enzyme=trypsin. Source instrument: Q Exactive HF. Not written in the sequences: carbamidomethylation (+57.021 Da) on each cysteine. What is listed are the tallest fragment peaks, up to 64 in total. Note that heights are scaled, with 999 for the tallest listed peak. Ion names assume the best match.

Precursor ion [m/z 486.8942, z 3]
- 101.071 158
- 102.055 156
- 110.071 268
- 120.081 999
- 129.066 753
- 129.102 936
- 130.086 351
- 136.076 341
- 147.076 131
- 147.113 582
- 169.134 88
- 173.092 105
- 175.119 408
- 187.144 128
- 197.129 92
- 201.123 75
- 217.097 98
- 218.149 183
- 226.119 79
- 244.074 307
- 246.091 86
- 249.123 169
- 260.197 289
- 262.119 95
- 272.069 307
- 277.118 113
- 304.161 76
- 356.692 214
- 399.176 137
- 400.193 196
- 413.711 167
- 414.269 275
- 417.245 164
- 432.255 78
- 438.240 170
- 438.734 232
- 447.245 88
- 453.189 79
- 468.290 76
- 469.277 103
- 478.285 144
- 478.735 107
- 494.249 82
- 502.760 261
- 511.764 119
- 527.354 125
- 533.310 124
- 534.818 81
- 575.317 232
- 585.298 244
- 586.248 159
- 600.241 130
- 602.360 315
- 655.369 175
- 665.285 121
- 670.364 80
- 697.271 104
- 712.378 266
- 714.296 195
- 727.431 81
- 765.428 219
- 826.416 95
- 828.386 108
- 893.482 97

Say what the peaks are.
175.119 y1 +R, 304.161 y2 +E, 417.245 y3 +I, 602.360 y5 +GK, 765.428 y6 +Y, 893.482 y7 +Q, 447.245 y7 2+, 511.764 y8 2+ +E, 585.298 y9 2+ +F, 438.240 y7-H2O 2+, 438.734 y7-NH3 2+, 502.760 y8-H2O 2+, 272.069 b2-H2O, 102.055 a1, 101.071 Q immonium, 120.081 F immonium, 136.076 Y immonium

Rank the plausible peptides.
ECFEQYGKIER - 99%

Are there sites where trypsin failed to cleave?
Yes: after K8 (1 in all).

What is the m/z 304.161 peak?
For m/z 304.161, the assignment is y2: the last 2 residues (ER), charge 1+.

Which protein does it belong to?
RRM domain-containing protein (A0A7M7QAP7), residues 432 to 442; it is shared, with other genes numbering 25.

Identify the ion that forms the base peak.
The peak at m/z 120.081 is the ion F immonium, which here means the immonium ion of phenylalanine.